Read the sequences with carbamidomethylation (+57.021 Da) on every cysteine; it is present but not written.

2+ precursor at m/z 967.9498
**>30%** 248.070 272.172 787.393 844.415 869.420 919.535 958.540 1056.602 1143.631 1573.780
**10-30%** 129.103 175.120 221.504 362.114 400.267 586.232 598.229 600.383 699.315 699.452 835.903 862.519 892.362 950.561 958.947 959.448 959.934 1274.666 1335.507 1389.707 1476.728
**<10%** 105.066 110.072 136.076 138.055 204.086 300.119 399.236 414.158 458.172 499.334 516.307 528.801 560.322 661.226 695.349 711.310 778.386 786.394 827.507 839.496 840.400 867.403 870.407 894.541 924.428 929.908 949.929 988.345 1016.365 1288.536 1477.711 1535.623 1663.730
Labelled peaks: 110.072 imm H; 136.076 imm Y; 175.120 y1+; 248.070 b2+; 272.172 y2+; 300.119 internal-PSD; 362.114 b3+; 400.267 y3+; 499.334 y4+; 528.801 y9++; 600.383 y5+; 661.226 b6+; 695.349 y12++; 699.452 y6+; 778.386 y14-H2O++; 787.393 y14++; 835.903 y15-NH3++; 844.415 y15++; 862.519 y7+; 919.535 y8+; 924.428 y16++; 958.947 parent-H2O++; 959.448 parent-H2O++ M+1; 1016.365 b9+; 1056.602 y9+; 1143.631 y10+; 1274.666 y11+; 1335.507 b12+; 1389.707 y12+; 1476.728 y13+; 1535.623 b14+; 1573.780 y14+; 1663.730 b15+
Rank 1: SCNPSDMSHGYVTVKPR [99%]
Molecular formula: C80H127N25O27S2
Calculated monoisotopic mass: 1933.8775 Da
Share of listed intensity explained: 64%
Bonds covered: 16 of 16
Protein: Bifunctional epoxide hydrolase 2 (EPHX2, P34913)
Residues: 231-247
Species: Homo sapiens

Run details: The sample was sourced from Homo sapiens. The method of fragmentation was HCD.